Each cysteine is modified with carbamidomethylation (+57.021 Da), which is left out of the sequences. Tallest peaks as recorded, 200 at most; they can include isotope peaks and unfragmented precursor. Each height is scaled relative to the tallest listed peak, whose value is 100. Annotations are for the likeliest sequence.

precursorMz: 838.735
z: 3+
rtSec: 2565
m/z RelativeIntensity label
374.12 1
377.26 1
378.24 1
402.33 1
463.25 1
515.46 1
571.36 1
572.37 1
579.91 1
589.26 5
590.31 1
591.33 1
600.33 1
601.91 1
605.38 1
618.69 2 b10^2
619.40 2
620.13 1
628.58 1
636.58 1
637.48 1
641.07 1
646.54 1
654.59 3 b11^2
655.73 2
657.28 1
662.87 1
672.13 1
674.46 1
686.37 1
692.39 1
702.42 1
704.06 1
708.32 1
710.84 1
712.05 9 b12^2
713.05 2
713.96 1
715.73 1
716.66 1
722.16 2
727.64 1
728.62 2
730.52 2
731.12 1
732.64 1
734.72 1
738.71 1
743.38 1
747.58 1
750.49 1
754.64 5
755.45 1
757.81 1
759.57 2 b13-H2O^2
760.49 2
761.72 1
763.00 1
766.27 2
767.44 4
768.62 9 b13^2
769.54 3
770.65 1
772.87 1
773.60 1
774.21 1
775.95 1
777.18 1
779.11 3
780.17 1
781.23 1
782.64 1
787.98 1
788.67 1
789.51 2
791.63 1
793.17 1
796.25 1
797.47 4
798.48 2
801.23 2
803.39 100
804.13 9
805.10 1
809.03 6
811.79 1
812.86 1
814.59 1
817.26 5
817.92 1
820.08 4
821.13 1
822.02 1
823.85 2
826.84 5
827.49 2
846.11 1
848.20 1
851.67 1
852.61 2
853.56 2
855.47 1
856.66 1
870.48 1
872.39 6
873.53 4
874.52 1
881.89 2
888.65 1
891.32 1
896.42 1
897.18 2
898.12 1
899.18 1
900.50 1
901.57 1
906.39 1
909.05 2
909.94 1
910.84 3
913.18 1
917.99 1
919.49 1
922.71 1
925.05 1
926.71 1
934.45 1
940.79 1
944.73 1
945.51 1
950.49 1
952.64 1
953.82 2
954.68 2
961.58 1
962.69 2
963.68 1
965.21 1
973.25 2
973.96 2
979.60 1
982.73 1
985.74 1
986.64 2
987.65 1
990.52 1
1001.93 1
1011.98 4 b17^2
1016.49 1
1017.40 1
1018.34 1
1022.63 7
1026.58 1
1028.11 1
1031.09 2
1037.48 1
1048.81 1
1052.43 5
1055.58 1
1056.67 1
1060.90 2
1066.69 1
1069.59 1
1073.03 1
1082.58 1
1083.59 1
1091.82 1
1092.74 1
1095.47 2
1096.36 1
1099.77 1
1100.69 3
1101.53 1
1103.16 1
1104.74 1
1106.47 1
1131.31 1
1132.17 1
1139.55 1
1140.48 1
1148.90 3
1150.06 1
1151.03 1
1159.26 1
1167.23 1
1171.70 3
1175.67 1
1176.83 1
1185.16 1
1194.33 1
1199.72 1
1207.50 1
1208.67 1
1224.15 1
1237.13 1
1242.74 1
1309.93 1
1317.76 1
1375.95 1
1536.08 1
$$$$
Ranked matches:
1) AFDEKLFTFHADICTLP[Oxidation]DTEK | speculative, 25%
Neutral mass: 2513.183 Da

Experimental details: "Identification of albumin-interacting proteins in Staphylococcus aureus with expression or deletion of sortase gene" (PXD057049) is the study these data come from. This one is from Staphylococcus aureus. Experimental condition: genotype: wild type; treatment: albumin bait; extract: albumin pull-down. Protein cleavage by trypsin. Peptides were fragmented with CID and the spectra were recorded on LTQ Orbitrap Elite. Low-resolution MS/MS; allow 0.5 m/z on fragment masses.